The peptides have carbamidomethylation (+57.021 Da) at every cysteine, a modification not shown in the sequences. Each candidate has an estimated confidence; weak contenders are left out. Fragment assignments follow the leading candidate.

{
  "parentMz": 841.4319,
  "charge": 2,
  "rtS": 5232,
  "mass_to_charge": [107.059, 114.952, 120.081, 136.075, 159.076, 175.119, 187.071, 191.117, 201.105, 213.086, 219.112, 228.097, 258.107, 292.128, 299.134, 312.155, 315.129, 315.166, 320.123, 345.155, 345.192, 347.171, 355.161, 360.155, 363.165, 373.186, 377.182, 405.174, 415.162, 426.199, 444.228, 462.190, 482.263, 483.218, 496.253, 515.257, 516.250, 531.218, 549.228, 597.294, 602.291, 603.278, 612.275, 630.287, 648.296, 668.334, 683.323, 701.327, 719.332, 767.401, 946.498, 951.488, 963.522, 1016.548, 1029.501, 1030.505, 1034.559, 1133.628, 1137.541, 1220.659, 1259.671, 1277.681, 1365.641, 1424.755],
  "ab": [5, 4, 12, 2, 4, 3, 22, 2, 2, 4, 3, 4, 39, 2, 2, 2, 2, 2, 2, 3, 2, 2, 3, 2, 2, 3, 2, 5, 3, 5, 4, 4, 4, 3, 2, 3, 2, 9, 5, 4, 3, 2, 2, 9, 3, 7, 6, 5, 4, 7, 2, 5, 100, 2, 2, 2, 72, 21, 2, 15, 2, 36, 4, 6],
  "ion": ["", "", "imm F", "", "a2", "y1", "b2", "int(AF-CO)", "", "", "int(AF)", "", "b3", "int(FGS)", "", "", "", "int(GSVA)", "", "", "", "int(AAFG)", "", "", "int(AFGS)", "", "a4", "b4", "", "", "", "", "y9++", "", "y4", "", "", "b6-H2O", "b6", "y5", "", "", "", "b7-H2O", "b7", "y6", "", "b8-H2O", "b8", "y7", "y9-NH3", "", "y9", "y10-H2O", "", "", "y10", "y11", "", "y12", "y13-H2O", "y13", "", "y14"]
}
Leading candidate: DAAFGSVAPVVATFSSR (0.99)
Theoretical neutral mass: 1680.8471 Da; Error: +1.3 ppm; Cleavages seen: 12 of 16; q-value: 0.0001; Protein's organism: Marchantia polymorpha; Measured neutral mass: 1680.849 Da; Stretches of unproven order: D1-A2, P9-V10, F14-S16

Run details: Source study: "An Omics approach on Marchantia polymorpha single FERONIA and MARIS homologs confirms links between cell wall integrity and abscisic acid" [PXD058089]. This sample is of Marchantia polymorpha origin. The sample: run type: fraction series; material: thallus with rhizoids; pooled conditions: Tak-1, Tak-2, Mpfer-1, Mpmri-1; extract: strong cation exchange fractionation; fraction: SCX fraction 6. enzyme=trypsin. These are HCD spectra acquired on Q Exactive Plus.